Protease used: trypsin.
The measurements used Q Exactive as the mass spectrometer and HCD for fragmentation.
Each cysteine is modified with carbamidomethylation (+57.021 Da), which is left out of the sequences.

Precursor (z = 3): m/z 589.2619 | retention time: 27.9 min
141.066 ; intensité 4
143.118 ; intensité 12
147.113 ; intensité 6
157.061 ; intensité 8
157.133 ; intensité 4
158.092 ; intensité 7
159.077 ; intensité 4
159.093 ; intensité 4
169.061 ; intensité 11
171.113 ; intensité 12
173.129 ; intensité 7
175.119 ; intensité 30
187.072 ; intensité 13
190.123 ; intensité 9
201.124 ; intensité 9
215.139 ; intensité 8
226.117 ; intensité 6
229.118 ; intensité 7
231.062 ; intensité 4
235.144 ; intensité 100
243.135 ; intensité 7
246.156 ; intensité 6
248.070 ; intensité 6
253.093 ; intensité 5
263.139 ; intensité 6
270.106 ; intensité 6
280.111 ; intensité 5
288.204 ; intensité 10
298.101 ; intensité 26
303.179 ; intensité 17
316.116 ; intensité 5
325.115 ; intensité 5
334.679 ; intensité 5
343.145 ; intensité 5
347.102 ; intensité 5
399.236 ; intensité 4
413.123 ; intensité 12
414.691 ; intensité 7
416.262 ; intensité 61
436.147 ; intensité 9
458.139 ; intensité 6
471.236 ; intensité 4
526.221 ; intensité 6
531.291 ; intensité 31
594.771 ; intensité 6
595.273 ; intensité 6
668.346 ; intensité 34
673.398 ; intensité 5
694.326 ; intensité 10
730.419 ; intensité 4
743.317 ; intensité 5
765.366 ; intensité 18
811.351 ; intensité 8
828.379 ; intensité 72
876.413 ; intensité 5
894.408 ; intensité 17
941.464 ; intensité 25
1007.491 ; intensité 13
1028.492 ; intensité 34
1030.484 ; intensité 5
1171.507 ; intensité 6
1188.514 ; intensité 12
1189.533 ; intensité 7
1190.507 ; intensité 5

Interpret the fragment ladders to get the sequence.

The precursor has m/z 589.2619 and charge 3+, which gives a neutral mass of 1764.764 Da.

Start at 19.018 (water plus a proton) and follow the y series from the C-terminus:
y1 175.119: +156.101 = R
y2 246.156: +71.037 = A
y3 303.179: +57.023 = G
y4 416.262: +113.083 = L/I
y5 531.291: +115.029 = D
y6 668.346: +137.055 = H
y7 828.379: +160.033 = C(+57.02)
y8 941.464: +113.085 = L/I
y9 1028.492: +87.028 = S
y10 1188.514: +160.022 = C(+57.02)
Subtract the last y ion from the whole peptide (MH+): 577.26 = a gap (residues unknown)

That gives [577.26]CSLCHDLGAR; these steps do not settle the rest. Any L could be I.

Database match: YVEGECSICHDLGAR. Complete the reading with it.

577.26 = YVEGE (calculated 577.238)
Whole peptide: calculated 1764.756 Da, measured 1764.764.

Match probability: 0.99
Annotation: int LG-CO (143.118) | y(1)-NH3 (158.092) | int EG-CO (159.077) | int EG-H2O (169.061) | int LG (171.113) | int SI-CO (173.129) | y(1) (175.119) | int EG (187.072) | int SI (201.124) | int VE (229.118) | a(2) (235.144) | y(2) (246.156) | int CS (248.070) | int HD (253.093) | b(2) (263.139) | y(3) (303.179) | int EGE (316.116) | y(6)^2 (334.679) | int GEC (347.102) | y(4)-NH3 (399.236) | int CHD (413.123) | y(7)^2 (414.691) | y(4) (416.262) | y(8)^2 (471.236) | y(5) (531.291) | y(10)^2 (594.771) | y(10)^2 13C (595.273) | y(6) (668.346) | y(13)-H2O^2 (743.317) | y(7)-NH3 (811.351) | y(7) (828.379) | y(8) (941.464) | y(9) (1028.492) | y(10)-NH3 (1171.507) | y(10) (1188.514)